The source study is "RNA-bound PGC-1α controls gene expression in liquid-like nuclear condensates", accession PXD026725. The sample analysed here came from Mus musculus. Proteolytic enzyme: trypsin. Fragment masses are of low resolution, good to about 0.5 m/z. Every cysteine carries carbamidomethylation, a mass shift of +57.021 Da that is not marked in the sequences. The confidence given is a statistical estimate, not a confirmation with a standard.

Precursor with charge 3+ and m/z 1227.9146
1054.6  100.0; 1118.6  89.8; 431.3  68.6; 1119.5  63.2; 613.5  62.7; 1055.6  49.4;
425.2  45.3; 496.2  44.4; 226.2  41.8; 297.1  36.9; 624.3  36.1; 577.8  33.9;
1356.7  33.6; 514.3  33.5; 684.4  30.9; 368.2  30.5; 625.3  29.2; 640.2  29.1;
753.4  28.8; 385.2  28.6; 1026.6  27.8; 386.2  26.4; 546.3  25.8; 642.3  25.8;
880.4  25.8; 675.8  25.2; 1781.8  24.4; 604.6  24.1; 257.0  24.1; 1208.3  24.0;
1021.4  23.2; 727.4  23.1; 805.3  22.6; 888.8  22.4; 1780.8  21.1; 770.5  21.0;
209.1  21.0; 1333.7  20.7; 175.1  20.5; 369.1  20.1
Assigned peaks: 175.1 -> y1 +R; 431.3 -> y3 +QQ; 546.3 -> y4 +D; 1021.4 -> y8; 1118.6 -> y9 +P; 1333.7 -> y11 +SQ; 514.3 -> b4; 642.3 -> b5 +Q; 770.5 -> b6 +Q; 1026.6 -> b8 +QQ; 577.8 -> b9(2+) +Q; 613.5 -> b10(2+) +A; 684.4 -> b12(2+) +AA; 368.2 -> b3-H2O; 496.2 -> b4-H2O; 624.3 -> b5-H2O; 753.4 -> b6-NH3; 880.4 -> b7-H2O; 1119.5 -> y9 iso1
Top candidate: QEQQQQQQQAAAVAAASAPQAQSSQPQSM[Oxidation]LDQQR [good]
Modified residues: oxidation on M29 | Formula: C147H241N51O58S | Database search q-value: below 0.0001 | From protein: Bromodomain-containing protein 4 (Brd4, Q9ESU6) | Position in protein: 1330-1363 | Species: Mus musculus | Measured neutral mass: 3680.722 Da | Order not shown by the fragments: Q1-Q4, V13-S23, S24-Q25, Q27-L30